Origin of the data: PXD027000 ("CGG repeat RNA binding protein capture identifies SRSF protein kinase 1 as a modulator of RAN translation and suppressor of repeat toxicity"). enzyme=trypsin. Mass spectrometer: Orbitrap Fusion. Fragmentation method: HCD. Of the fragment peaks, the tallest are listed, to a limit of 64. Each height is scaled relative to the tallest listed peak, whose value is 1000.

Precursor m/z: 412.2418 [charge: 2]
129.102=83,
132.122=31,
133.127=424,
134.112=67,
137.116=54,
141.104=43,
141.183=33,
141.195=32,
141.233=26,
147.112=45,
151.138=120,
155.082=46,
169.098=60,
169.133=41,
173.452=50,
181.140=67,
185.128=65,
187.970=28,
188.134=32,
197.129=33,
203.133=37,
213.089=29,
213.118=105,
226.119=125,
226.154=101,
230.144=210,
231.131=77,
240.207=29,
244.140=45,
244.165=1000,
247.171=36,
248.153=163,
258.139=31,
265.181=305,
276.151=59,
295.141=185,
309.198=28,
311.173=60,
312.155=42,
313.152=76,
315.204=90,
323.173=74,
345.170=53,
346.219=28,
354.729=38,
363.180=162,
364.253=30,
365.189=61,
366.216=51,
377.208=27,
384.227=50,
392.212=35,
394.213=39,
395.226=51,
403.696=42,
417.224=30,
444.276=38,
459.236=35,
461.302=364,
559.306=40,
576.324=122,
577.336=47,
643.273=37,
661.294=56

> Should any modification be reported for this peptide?
Yes, it has a SILAC label on K2 and a SILAC label on K7.

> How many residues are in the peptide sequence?
7 amino acid residues.

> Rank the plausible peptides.
DK(+4)DPVNK(+4)
Estimated confidence: 99%

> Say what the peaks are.
133.127 [y(1)-H2O], 461.302 [y(4)], 265.181 [y(2)], 230.144 [b(2)-H2O], 248.153 [b(2)], 363.180 [b(3)], 576.324 [y(5)], 151.138 [y(1)], 231.131 [b(2)-NH3], 134.112 [y(1)-NH3], 311.173 [internal PVN], 345.170 [b(3)-H2O], 312.155 [internal DPV], 559.306 [b(5)], 354.729 [y(6)(2+)], 444.276 [y(4)-NH3], 247.171 [y(2)-H2O], 364.253 [y(3)], 346.219 [y(6)-NH3(2+)]

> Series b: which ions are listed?
b2, b3 and b5.

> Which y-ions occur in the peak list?
y1, y2, y3, y4, y5 and y6.